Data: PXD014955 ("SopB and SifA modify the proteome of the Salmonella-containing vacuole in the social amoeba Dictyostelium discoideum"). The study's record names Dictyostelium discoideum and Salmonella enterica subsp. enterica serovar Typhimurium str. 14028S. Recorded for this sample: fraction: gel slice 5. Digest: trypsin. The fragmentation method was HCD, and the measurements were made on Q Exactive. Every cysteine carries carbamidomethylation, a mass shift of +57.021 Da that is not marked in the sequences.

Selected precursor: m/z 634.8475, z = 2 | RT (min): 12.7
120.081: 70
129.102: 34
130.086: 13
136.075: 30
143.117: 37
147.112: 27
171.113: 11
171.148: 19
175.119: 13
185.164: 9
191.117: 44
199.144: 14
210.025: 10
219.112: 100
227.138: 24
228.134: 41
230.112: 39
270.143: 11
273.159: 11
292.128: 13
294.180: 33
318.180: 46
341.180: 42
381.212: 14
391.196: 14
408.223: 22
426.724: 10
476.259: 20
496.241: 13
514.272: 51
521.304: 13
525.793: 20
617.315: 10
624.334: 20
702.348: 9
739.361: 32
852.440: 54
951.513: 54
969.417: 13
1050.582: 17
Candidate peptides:
#1 FAVVIDKDFSK 99%
Elemental formula: C60H93N13O17 | Calculated mass: 1267.6812 Da | Backbone bonds with an ion: 8 of 10 | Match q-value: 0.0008 | From protein: Protein disulfide-isomerase 2 (pdi2, Q54EN4) | Protein positions: 198-208 | Protein's organism: Dictyostelium discoideum | Observed mass: 1267.680 Da
Annotation:
147.112,y1
381.212,y3
496.241,y4
624.334,y5
739.361,y6
852.440,y7
426.724,y7^2
951.513,y8
476.259,y8^2
1050.582,y9
525.793,y9^2
219.112,b2
318.180,b3
129.102,y1-18
130.086,y1-17
191.117,a2
143.117,internal-AV-28
171.113,internal-AV
171.148,internal-VV-28
199.144,internal-VV
391.196,internal-KDF
120.081,imm. F